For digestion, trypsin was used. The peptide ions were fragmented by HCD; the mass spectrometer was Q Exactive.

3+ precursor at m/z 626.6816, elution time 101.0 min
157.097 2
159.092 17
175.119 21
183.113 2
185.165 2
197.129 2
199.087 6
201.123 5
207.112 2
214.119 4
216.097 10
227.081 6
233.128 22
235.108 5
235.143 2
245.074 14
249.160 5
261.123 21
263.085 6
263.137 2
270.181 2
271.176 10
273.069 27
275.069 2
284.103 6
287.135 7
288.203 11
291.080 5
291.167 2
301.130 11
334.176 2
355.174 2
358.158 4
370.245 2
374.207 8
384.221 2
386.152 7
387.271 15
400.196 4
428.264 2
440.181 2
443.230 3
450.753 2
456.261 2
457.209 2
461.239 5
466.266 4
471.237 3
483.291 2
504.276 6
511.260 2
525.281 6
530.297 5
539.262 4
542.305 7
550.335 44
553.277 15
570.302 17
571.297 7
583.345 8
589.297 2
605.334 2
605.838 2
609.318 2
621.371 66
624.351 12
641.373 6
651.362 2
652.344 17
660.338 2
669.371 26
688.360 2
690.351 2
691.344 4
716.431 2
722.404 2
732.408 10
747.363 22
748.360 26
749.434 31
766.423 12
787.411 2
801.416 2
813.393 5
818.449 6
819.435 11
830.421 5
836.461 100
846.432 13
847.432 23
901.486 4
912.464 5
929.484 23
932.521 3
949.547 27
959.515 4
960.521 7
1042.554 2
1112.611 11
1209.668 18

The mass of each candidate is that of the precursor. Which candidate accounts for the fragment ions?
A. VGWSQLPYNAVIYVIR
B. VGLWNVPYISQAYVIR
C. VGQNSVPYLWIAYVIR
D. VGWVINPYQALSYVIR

B, i.e. VGLWNVPYISQAYVIR. Compare the matched b and y ions: 5 for A, 18 for B, 6 for C and 12 for D.

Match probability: 0.99
Explained peaks: y7 = 836.46, y5 = 621.37, y4 = 550.34, y6 = 749.43, y8 = 949.55, b6 = 669.37, b8 = 929.48, int PY-CO = 233.13, int PY = 261.12, y1 = 175.12, y10 = 1209.67, b6-NH3 = 652.34, b5 = 570.30, imm. W = 159.09, y3 = 387.27, b5-NH3 = 553.28, b7 = 766.42, y2 = 288.20, int WN = 301.13, y9 = 1112.61, y7-NH3 = 819.44, int SQ = 216.10, y2-NH3 = 271.18, y6-NH3 = 732.41, int PYI = 374.21, int SQA = 287.14, a5 = 542.31, a6 = 641.37, y7-H2O = 818.45, int AY = 235.11, int IS = 201.12, b8-NH3 = 912.46, int PYIS = 461.24, int WNV = 400.20, a8 = 901.49, y8-H2O++ = 466.27, int NV = 214.12, y8-NH3 = 932.52, int GLWN = 471.24, y10++ iso1 = 605.84, a4 = 428.26, y10++ = 605.33, b4 = 456.26, y3-NH3 = 370.25, int YV-CO = 235.14, b3 = 270.18, int VP = 197.13, b6-H2O = 651.36, int IS-H2O = 183.11, b2 = 157.10, int AYV = 334.18, int YV = 263.14, int AY-CO = 207.11, int PYISQ = 589.30, int PYISQA = 660.34